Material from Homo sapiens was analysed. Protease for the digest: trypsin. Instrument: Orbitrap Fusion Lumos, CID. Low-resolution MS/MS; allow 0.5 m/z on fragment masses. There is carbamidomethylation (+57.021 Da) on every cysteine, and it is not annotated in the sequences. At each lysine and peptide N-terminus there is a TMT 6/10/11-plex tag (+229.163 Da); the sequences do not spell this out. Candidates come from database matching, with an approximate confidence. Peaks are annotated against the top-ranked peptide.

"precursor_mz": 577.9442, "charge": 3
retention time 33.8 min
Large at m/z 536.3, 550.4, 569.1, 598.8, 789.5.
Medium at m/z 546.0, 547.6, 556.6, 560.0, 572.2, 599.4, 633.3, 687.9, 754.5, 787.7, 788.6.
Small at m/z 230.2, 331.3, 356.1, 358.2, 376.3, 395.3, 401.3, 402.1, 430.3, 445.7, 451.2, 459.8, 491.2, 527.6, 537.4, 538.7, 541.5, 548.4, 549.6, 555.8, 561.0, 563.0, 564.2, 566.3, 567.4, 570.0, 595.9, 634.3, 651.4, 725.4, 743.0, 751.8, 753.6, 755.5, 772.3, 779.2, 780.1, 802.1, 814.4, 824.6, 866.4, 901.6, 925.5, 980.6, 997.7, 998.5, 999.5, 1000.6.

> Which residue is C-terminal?
Residue: lysine (K).

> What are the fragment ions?
376.3 is y1, 395.3 is b4++, 459.8 is b5++, 536.3 is y2, 537.4 is y2 isotope, 550.4 is y6++, 572.2 is prec-H2O+++, 598.8 is b7++, 633.3 is b3, 634.3 is b3 isotope, 651.4 is y3, 687.9 is y8++, 789.5 is b4, 814.4 is y4

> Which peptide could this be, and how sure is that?
QCDREYDCK (high)

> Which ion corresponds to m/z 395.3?
The ion observed at m/z 395.3 is b4++. It represents the first 4 residues (QCDR), charge 2+.

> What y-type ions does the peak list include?
y1, y2, y3, y4, y6 and y8.

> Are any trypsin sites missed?
Yes; the enzyme missed 1, after R4.